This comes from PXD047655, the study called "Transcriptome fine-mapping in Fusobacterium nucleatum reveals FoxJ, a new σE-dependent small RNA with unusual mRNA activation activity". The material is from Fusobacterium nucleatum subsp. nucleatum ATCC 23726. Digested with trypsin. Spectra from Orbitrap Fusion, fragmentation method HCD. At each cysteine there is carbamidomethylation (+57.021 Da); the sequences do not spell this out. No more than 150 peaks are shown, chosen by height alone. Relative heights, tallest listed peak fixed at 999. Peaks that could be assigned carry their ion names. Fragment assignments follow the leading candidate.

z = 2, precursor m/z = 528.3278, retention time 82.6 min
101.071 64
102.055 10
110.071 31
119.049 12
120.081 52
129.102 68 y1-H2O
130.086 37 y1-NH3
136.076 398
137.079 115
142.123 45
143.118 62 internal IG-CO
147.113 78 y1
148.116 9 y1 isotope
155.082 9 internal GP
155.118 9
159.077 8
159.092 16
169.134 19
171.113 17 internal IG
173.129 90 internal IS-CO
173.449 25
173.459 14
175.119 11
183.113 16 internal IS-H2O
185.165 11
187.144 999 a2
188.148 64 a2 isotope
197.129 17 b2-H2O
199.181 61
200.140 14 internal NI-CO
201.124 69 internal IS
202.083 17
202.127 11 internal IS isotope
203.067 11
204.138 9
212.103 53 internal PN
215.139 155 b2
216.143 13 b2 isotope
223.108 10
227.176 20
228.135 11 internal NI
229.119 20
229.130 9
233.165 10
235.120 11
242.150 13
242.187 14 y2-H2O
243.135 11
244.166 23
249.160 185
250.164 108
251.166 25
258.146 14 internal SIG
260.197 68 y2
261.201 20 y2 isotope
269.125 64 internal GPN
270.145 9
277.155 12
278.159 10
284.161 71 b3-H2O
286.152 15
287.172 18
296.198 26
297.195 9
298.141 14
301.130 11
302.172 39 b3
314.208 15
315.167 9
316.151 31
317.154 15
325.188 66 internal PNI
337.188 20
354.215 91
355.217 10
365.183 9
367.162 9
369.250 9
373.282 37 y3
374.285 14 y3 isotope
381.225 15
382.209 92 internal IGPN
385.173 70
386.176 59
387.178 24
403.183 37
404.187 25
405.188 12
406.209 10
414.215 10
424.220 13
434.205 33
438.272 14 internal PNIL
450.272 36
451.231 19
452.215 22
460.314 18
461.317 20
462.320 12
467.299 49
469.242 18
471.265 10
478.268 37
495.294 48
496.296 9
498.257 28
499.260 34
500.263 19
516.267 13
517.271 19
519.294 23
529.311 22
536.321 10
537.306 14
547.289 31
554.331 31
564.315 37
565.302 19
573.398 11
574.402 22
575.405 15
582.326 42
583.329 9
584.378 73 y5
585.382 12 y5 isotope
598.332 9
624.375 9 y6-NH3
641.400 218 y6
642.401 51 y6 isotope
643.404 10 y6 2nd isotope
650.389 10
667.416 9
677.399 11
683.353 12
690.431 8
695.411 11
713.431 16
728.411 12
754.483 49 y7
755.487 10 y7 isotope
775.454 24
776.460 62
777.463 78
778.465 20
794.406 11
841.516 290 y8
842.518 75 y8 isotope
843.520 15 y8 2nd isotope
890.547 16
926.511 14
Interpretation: TISIGPNILK, 0.99
Mods: none | Mass error: +2.3 ppm | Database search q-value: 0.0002
Probably mixed in: LLSGGIDPTALYHPK/3 at m/z 527.96, with b2 227.176, y2 244.166, b3 314.208, y3 381.225, y6 728.411, y8 926.511